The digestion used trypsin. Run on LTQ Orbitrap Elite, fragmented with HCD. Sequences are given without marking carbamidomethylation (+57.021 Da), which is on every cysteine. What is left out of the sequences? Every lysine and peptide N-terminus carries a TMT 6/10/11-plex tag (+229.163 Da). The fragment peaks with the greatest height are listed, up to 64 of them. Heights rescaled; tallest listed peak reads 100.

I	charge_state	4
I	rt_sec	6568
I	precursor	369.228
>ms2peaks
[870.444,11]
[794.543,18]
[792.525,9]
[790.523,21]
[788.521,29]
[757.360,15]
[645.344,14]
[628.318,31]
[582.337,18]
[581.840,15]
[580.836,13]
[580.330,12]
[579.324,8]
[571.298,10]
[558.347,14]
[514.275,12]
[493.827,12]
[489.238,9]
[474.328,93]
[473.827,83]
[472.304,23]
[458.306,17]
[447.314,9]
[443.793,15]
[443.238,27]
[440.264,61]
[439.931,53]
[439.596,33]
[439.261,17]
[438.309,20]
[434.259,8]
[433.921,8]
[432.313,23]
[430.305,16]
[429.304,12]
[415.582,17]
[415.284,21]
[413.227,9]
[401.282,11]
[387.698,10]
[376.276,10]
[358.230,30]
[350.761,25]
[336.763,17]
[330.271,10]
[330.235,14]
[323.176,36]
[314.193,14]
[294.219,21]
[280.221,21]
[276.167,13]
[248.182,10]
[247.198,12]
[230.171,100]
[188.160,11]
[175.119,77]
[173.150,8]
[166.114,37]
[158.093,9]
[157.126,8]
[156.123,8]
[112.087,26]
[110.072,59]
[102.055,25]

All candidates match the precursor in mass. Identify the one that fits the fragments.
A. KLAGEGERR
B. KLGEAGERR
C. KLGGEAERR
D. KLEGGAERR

Selected: D, KLEGGAERR. b and y ion matches: 5 for A, 6 for B, 6 for C and 10 for D.

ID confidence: 99%
Assigned peaks: 102.055 imm(E), 112.087 imm(R-NH3), 158.093 y1-NH3, 166.114 y2 2+, 175.119 y1, 230.171 whole tag, 294.219 b1 2+, 314.193 y2-NH3, 323.176 y6 2+, 350.761 b2 2+, 387.698 y7 2+, 415.284 b3 2+, 443.238 y3-NH3, 443.793 b4 2+, 472.304 b5 2+, 514.275 y4-NH3, 571.298 y5-NH3, 628.318 y6-NH3, 645.344 y6, 757.360 y7-NH3, 870.444 y8-NH3